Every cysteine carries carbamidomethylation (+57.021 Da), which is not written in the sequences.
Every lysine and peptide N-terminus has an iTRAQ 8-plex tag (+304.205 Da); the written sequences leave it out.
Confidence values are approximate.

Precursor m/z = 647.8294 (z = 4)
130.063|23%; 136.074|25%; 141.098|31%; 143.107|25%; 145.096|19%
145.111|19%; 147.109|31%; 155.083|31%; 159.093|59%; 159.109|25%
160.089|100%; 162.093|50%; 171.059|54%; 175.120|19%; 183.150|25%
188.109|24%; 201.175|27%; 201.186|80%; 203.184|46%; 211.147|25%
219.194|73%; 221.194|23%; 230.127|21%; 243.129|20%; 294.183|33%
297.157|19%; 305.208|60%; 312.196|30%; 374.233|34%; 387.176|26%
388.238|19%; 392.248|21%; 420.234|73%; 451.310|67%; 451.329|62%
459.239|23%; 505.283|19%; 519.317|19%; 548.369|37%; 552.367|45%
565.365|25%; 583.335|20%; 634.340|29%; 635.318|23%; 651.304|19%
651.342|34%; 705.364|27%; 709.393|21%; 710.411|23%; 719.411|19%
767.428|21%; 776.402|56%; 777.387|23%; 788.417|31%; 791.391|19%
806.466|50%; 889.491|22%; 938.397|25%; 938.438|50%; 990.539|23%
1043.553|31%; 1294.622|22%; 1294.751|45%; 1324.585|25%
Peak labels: 159.093 -> imm. W, 392.248 -> b1, 451.310 -> y1, 565.365 -> y3, 791.391 -> b6-H2O, 806.466 -> y6, 938.438 -> b7, 1324.585 -> b10
Proposed peptide: SSGDGTEWAEPITFPSGGGK
How sure: good, 90%
Formula: C100[13C]14H174N28[15N]2O38
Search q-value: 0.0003
Source protein: Striatin-3 (Strn3, B2RQS1)
Taxon: Mus musculus
Measured neutral mass: 2587.288 Da
Residues the ladder does not order: S2-E7, W8-E10, P11-F14, P15-G17

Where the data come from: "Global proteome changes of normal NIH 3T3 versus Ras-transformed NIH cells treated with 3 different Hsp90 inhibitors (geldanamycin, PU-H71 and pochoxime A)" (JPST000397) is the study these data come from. Origin (species): Mus musculus. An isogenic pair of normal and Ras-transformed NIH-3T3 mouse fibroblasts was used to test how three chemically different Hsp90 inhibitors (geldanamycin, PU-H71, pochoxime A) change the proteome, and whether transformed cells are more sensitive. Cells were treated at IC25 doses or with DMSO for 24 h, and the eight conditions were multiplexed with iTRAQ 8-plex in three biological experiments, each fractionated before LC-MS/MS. Sample conditions: material: cultured fibroblast cells; time: 24 h treatment; medium: DMEM with 10% fetal bovine serum; mixed in run: normal NIH-3T3 and Ras-transformed NIH-3T3 cells treated with vehicle (DMSO), geldanamycin, PU-H71 or pochoxime A. The proteins underwent trypsin digestion. Mass spectrometer used: TripleTOF 5600.